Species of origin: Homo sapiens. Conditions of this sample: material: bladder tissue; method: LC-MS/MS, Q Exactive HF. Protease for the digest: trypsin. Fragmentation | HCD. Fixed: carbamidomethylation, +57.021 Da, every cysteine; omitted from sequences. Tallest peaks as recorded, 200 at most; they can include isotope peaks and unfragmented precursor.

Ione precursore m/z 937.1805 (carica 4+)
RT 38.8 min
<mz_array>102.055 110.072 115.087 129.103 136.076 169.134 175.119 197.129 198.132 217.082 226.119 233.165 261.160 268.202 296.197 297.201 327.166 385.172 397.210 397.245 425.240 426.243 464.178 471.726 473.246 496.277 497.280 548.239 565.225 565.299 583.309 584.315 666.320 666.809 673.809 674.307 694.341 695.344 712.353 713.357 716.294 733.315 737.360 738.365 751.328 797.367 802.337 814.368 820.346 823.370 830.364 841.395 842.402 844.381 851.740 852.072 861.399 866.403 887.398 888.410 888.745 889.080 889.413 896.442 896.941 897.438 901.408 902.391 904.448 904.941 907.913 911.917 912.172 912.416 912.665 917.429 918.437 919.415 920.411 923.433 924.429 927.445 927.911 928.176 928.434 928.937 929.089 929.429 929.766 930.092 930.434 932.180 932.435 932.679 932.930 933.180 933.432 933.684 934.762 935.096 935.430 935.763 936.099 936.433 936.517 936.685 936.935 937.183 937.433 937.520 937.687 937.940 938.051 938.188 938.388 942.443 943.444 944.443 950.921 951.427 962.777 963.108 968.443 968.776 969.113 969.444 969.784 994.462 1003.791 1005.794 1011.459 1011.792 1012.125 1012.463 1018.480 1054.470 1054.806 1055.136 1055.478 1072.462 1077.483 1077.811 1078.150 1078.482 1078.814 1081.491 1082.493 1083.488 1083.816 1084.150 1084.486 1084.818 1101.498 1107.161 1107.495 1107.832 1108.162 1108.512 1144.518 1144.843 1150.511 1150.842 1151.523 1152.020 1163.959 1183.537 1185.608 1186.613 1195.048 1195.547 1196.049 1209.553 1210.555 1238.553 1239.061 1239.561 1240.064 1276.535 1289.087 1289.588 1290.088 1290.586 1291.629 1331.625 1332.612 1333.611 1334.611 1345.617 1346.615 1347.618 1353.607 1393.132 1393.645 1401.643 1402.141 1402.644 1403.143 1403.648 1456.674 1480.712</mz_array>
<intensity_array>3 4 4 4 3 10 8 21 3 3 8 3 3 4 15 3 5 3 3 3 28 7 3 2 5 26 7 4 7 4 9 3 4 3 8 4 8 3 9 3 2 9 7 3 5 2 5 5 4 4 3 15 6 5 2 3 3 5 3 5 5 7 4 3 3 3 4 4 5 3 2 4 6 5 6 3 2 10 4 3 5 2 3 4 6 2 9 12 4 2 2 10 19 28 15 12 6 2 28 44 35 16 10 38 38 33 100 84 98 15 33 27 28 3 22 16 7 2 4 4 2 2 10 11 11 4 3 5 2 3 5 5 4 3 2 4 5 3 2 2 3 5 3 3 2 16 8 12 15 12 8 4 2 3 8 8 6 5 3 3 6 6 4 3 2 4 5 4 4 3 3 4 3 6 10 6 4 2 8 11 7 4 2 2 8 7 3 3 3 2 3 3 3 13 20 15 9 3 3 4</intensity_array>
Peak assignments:
m/z 102.055: imm. E
m/z 110.072: imm. H
m/z 175.119: y1
m/z 226.119: y3++
m/z 327.166: internal TPQ
m/z 666.320: y5
m/z 673.809: y11++
m/z 674.307: y11++ iso1
m/z 737.360: y6
m/z 738.365: y6 iso1
m/z 814.368: y14-H2O++
m/z 823.370: y14++
m/z 866.403: y7
m/z 902.391: y16++
m/z 923.433: b18++
m/z 932.679: parent-H2O++++
m/z 932.930: parent-H2O++++ iso1
m/z 933.180: parent-H2O++++ iso2
m/z 933.432: parent-H2O++++ iso3
m/z 934.762: y26+++
m/z 935.096: y26+++ iso1
m/z 935.430: y26+++ iso2
m/z 935.763: y26+++ iso3
m/z 937.183: parent++++
m/z 937.433: parent++++ iso1
m/z 937.687: parent++++ iso2
m/z 937.940: parent++++ iso3
m/z 950.921: y17++
m/z 951.427: y17++ iso1
m/z 968.443: y27+++
m/z 968.776: y27+++ iso1
m/z 969.113: y27+++ iso2
m/z 969.444: y27+++ iso3
m/z 994.462: y8
m/z 1003.791: b29+++
m/z 1011.459: y28+++
m/z 1011.792: y28+++ iso1
m/z 1012.125: y28+++ iso2
m/z 1012.463: y28+++ iso3
m/z 1054.470: y29+++
m/z 1054.806: y29+++ iso1
m/z 1055.136: y29+++ iso2
m/z 1055.478: y29+++ iso3
m/z 1081.491: y9
m/z 1082.493: y9 iso1
m/z 1083.488: y30+++
m/z 1083.816: y30+++ iso1
m/z 1084.150: y30+++ iso2
m/z 1084.486: y30+++ iso3
m/z 1107.161: y31+++
m/z 1107.495: y31+++ iso1
m/z 1107.832: y31+++ iso2
m/z 1108.162: y31+++ iso3
m/z 1195.048: y22++
m/z 1195.547: y22++ iso1
m/z 1196.049: y22++ iso2
m/z 1209.553: y10
m/z 1210.555: y10 iso1
m/z 1238.553: y23++
m/z 1239.061: y23++ iso1
m/z 1239.561: y23++ iso2
m/z 1240.064: y23++ iso3
m/z 1289.087: y24++
m/z 1289.588: y24++ iso1
m/z 1290.088: y24++ iso2
m/z 1290.586: y24++ iso3
m/z 1346.615: y11
m/z 1347.618: y11 iso1
m/z 1393.132: y26-NH3++
m/z 1393.645: y26-NH3++ iso1
m/z 1401.643: y26++
m/z 1402.141: y26++ iso1
m/z 1402.644: y26++ iso2
m/z 1403.143: y26++ iso3
Peptide: (ac)-VGVEASEETPQTSSSSARPGTPSDHQSQEASQFER
Est. probability: 0.99
PTMs: acetylation on the N-terminus; Bond coverage: 21 of 34; Observed mass: 3744.693 Da; Residues whose order the peaks leave open: V1-E4, P10-Q11, S14-R18, G20-T21, P22-D24, S31-Q32, F33-E34